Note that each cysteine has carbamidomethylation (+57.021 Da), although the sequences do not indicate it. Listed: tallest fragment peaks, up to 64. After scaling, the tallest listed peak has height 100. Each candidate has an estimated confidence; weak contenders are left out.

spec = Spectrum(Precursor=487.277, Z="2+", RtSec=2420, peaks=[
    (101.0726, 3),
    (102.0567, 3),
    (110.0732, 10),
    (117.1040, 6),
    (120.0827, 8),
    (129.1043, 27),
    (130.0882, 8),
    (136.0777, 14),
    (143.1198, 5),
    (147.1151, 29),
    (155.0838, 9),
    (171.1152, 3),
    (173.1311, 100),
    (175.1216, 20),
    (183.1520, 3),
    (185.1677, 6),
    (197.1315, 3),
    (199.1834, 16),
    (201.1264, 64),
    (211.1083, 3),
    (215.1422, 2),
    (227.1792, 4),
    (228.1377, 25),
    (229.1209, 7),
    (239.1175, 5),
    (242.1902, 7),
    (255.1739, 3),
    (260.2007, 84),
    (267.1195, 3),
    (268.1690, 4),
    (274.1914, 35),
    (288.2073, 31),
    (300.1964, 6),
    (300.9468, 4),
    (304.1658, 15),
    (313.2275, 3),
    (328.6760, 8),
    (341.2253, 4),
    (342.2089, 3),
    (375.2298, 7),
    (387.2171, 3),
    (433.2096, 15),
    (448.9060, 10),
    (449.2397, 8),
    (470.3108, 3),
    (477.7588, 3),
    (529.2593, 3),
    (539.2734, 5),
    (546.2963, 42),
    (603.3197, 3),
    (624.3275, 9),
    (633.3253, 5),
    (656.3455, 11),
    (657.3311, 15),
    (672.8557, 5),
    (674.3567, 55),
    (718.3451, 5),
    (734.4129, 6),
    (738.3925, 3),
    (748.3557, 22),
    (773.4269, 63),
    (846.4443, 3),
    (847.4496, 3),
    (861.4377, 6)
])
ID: SLVQLEER
Match confidence: 99%
Also possible: none close
Modified residues: none; Cleavages seen: 6 of 7; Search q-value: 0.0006; Measured neutral mass: 972.539 Da; Residues whose order the peaks leave open: S1-L2
Annotated peaks: y_1 175.1216, y_2 304.1658, y_3 433.2096, y_4 546.2963, y_5 674.3567, y_6 773.4269, y_6^2 387.2171, b_2 201.1264, b_3 300.1964, y_5-18 656.3455, y_5-17 657.3311, y_5-18^2 328.6760, a_2 173.1311, internal-VQ 228.1377, internal-LVQ 341.2253, Imm-Q 101.0726, Imm-E 102.0567
Probable co-eluting peptide: LPGITEKDAEDIR (3+, m/z 486.27): b_3 268.1690, y_2 288.2073, y_5 603.3197, y_6 718.3451, y_7 846.4443

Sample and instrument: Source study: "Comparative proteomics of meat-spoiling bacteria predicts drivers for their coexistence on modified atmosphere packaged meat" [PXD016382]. Recorded for this sample: material: bacterial cells; medium: meat simulation medium; time: exponential growth phase. Proteolysis was carried out with trypsin. Spectra were recorded on Q Exactive HF-X using HCD fragmentation.